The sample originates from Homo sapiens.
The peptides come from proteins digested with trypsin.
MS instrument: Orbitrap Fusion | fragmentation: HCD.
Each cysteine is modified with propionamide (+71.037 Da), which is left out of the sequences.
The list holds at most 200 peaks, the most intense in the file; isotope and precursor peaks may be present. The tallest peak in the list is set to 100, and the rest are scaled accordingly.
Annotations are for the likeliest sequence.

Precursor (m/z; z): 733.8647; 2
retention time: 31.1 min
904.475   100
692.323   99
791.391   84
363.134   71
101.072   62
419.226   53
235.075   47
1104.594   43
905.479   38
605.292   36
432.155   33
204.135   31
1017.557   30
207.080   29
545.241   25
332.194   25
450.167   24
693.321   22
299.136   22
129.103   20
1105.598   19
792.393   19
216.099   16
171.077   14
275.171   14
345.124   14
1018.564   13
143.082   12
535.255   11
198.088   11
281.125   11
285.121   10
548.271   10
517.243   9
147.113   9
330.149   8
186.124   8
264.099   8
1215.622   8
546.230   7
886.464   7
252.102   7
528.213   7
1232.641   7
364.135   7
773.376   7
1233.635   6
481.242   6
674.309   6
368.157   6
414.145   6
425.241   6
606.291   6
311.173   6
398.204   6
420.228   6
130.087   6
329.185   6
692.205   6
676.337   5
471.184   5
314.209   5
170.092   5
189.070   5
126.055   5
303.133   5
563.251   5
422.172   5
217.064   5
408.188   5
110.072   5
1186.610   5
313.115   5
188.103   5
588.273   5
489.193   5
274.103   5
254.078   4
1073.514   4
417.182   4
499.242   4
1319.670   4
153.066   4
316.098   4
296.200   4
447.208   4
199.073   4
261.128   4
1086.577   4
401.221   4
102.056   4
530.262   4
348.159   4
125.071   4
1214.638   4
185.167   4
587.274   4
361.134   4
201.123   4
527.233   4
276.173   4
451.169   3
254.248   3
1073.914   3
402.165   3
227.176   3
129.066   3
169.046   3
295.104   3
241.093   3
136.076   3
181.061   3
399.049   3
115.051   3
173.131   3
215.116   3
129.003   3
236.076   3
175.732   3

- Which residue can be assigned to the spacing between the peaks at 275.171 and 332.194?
  A gap of 57.023 fits glycine (G), residue mass 57.021.

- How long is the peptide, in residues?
  Number of residues: 15.

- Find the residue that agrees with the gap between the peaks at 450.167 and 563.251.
  The peaks are 113.084 apart, matching leucine or isoleucine (L/I) with residue mass 113.084.

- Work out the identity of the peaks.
  147.113 -> y1+, 204.135 -> y2+, 275.171 -> y3+, 332.194 -> y4+, 419.226 -> y5+, 548.271 -> y6+, 605.292 -> y7+, 692.323 -> y8+, 791.391 -> y9+, 904.475 -> y10+, 1017.557 -> y11+, 1104.594 -> y12+, 1232.641 -> y13+, 235.075 -> b2+, 363.134 -> b3+, 450.167 -> b4+, 563.251 -> b5+, 676.337 -> b6+, 129.103 -> y1-H2O+, 130.087 -> y1-NH3+, 186.124 -> y2-H2O+, 530.262 -> y6-H2O+, 587.274 -> y7-H2O+, 674.309 -> y8-H2O+, 773.376 -> y9-H2O+, 886.464 -> y10-H2O+, 1086.577 -> y12-H2O+, 1214.638 -> y13-H2O+, 1215.622 -> y13-NH3+, 171.077 -> b2-CH4SO+, 217.064 -> b2-H2O+, 299.136 -> b3-CH4SO+, 345.124 -> b3-H2O+, 432.155 -> b4-H2O+, 545.241 -> b5-H2O+, 546.230 -> b5-NH3+, 207.080 -> a2+, 422.172 -> a4+, 535.255 -> a5+, 129.066 -> int. GA, 173.131 -> int. SI-CO, 188.103 -> int. SQ-CO, 198.088 -> int. SQ-H2O, 201.123 -> int. SI, 216.099 -> int. SQ, 227.176 -> int. II, 274.103 -> int. SGE, 285.121 -> int. SQS-H2O, 296.200 -> int. SII-H2O, 303.133 -> int. SQS, 311.173 -> int. QSI-H2O, 314.209 -> int. SII, 329.185 -> int. QSI, 361.134 -> int. SGES, 101.072 -> Imm-Q, 102.056 -> Imm-E, 236.076 -> b2+ M+1, 276.173 -> y3+ M+1, 364.135 -> b3+ M+1, 420.228 -> y5+ M+1, 451.169 -> b4+ M+1, 606.291 -> y7+ M+1, 693.321 -> y8+ M+1, 792.393 -> y9+ M+1, 905.479 -> y10+ M+1, 1018.564 -> y11+ M+1, 1105.598 -> y12+ M+1, 1233.635 -> y13+ M+1

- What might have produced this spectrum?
  M(ox)SQSIIVSGESGAGK
Posterior probability: 99%
Other contenders: none close

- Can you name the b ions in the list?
  b2, b3, b4, b5 and b6.

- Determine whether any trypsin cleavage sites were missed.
  Missed sites: 0.

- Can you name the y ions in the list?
  y1, y2, y3, y4, y5, y6, y7, y8, y9, y10, y11, y12 and y13.